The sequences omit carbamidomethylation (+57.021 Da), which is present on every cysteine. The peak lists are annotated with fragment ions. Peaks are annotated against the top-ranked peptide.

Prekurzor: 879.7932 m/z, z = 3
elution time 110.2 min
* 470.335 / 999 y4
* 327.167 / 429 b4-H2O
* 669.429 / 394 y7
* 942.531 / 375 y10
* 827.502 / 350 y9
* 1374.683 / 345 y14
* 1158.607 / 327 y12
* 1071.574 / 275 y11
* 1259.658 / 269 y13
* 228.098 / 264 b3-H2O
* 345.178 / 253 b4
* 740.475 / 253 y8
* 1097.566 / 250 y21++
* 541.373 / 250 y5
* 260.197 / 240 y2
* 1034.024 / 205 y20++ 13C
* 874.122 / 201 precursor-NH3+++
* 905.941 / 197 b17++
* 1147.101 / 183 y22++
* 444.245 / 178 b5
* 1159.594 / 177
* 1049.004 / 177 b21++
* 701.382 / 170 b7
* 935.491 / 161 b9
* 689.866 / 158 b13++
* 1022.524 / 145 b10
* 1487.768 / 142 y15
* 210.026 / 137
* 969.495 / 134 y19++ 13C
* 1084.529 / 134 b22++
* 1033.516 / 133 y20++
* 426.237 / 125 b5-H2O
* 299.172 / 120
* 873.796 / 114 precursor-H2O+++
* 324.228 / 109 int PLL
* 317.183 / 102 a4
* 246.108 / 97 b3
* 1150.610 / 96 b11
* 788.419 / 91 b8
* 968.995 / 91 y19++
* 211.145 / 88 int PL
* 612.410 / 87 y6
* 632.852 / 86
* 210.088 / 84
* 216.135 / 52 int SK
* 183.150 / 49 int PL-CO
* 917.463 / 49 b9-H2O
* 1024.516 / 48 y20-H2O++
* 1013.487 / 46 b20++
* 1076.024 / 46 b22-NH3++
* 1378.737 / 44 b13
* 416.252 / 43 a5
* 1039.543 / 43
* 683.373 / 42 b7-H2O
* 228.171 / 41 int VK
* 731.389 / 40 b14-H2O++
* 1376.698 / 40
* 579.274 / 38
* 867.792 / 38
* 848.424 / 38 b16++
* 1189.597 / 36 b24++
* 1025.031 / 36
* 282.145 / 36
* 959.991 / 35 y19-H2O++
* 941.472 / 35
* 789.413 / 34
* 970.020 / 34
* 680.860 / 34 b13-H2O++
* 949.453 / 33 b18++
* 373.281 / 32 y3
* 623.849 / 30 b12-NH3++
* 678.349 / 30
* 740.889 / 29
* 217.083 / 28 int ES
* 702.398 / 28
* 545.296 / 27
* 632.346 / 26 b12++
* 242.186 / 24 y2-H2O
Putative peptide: ASSVVKESFSKLDTSEDSAGAAPLLK (confidence 99%)
Calculated mass: 2636.3545 Da; Precursor mass error: +1.2 ppm; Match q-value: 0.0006; Neutral mass: 2636.358 Da

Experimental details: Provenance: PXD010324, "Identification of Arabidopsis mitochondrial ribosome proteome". Sample: Arabidopsis thaliana. Recorded for this sample: material: purified mitochondria from flowers; dose: 100 mM KCl. Enzymatic digestion was performed using trypsin. The mass spectrometer used for acquisition was Q Exactive.